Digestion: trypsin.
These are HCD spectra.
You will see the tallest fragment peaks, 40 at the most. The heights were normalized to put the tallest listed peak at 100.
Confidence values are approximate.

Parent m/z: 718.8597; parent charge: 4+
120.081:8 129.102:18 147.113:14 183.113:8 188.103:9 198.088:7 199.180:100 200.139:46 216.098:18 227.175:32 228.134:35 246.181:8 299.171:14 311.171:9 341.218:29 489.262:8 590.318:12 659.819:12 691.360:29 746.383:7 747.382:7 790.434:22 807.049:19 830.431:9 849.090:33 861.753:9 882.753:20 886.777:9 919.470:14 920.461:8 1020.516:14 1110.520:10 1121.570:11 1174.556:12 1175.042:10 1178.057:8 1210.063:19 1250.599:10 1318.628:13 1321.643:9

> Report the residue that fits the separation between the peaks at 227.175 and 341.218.
The distance between the peaks is 114.043, which fits the residue mass of asparagine (N), 114.043.

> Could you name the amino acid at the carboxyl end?
Lysine, symbol K.

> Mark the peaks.
y1 +K 147.11
y2 +V 246.18
y4 +EN 489.26
y5 +T 590.32
y6 +T 691.36
y7 +V 790.43
y8 +E 919.47
y9 +T 1020.52
y10 +T 1121.57
y11 +E 1250.60
y12 +A 1321.64
y20(2+) 1174.56
y21(2+) +A 1210.06
y21(3+) 807.05
y23(3+) +NL 882.75
y24(3+) +I 920.46
b2 +LI 227.18
b3 +N 341.22
y1-H2O 129.10
y21-CH4SO(2+) 1178.06
a2 199.18
internal KA 200.14
internal IN 228.13
internal NLA 299.17

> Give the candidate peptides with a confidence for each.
{"LINLAEDDM[Oxidation]TKYKAETTEVTTENVK": "confident"}

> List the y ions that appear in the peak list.
y1, y2, y4, y5, y6, y7, y8, y9, y10, y11, y12, y20, y21, y23 and y24.

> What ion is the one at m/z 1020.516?
The peak at m/z 1020.516 is assigned to y9, which represents the last 9 residues (TEVTTENVK), charge 1+.